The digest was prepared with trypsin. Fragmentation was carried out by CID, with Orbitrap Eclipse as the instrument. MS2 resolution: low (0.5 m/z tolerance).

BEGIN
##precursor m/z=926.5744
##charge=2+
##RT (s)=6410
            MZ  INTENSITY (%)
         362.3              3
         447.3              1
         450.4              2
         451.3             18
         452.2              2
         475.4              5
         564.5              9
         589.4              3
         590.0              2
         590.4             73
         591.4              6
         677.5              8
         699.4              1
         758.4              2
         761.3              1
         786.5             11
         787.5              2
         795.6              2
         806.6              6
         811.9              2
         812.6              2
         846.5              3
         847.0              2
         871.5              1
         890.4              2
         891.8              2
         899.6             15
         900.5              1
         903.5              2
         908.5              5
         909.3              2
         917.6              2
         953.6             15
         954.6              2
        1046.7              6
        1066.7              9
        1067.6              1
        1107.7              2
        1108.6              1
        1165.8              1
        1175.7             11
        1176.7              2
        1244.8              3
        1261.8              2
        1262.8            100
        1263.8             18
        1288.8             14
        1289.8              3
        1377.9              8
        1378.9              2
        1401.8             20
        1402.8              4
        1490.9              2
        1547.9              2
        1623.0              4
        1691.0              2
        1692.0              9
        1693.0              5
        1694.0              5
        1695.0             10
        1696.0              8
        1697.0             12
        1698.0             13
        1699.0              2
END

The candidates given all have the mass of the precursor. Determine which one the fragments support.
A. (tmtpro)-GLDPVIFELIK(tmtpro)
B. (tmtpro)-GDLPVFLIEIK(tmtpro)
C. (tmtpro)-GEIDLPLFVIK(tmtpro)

A

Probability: 99%
Fragment annotation:
mz,ion
451.3,y1
564.5,y2
677.5,y3
806.6,y4
953.6,y5
1066.7,y6
1262.8,y8
1377.9,y9
362.3,b1
475.4,b2
590.4,b3
786.5,b5
899.6,b6
1046.7,b7
1175.7,b8
1288.8,b9
1401.8,b10
1244.8,y8-H2O
447.3,a2
758.4,a5
917.6,precursor-H2O 2+
452.2,y1 isotope
591.4,b3 isotope
787.5,b5 isotope
900.5,b6 isotope
954.6,y5 isotope
1067.6,y6 isotope
1176.7,b8 isotope
1263.8,y8 isotope
1289.8,b9 isotope
1378.9,y9 isotope
1402.8,b10 isotope